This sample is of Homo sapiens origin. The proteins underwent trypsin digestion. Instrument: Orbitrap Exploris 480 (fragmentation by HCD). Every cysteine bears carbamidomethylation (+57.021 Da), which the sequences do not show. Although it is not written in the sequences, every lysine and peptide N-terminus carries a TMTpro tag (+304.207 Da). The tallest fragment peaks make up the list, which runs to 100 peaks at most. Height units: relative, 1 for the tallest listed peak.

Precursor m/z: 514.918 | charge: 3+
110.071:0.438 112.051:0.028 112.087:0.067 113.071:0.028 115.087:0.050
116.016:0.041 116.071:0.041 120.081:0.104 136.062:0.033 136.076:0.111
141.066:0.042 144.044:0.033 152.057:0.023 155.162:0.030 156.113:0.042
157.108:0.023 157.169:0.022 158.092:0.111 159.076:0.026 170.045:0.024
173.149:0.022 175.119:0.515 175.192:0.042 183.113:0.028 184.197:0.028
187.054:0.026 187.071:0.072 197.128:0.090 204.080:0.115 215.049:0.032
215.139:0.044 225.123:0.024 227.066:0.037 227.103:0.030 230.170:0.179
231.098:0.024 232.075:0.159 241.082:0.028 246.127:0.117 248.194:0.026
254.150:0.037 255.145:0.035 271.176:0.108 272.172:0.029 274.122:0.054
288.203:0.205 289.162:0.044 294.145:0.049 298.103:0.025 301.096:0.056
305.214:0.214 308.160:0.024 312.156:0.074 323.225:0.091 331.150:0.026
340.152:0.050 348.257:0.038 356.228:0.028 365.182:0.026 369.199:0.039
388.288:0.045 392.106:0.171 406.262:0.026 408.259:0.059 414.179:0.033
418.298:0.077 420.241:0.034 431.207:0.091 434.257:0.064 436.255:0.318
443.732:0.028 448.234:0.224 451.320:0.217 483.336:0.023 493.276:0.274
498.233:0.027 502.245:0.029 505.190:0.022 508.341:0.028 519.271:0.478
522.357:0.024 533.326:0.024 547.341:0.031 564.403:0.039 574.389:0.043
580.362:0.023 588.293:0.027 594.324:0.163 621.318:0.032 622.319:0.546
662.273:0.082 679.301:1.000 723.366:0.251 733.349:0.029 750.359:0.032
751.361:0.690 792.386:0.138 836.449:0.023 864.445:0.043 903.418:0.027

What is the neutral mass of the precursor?
1541.732 Da. Working: subtract the proton mass 1.00728 from the m/z, then multiply by 3.

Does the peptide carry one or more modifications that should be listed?
No, none to report.

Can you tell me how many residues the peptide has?
It contains 10 residues.

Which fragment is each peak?
175.119 is y_1 +R, 288.203 is y_2 +I, 448.234 is y_3 +C, 519.271 is y_4 +A, 679.301 is y_5 +C, 340.152 is y_5^2, 792.386 is y_6 +I, 436.255 is b_1 +M, 493.276 is b_2 +G, 622.319 is b_3 +E, 751.361 is b_4 +E, 864.445 is b_5 +I, 157.108 is y_1-H2O, 158.092 is y_1-NH3, 271.176 is y_2-NH3, 431.207 is y_3-NH3, 502.245 is y_4-NH3, 662.273 is y_5-NH3, 903.418 is y_7-H2O, 733.349 is b_4-H2O, 408.259 is a_1, 594.324 is a_3, 723.366 is a_4, 836.449 is a_5, 159.076 is GE-CO internal, 187.071 is GE internal, 204.080 is CA-CO internal, 232.075 is CA internal, 246.127 is IC-CO internal, 274.122 is IC internal, 392.106 is CAC internal, 505.190 is ICAC internal, 112.087 is imm. R-NH3, 305.214 is intact tag

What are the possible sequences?
MGEEICACIR (prob. 0.99)

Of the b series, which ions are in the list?
b1, b2, b3, b4 and b5.

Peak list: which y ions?
y1, y2, y3, y4, y5 and y6.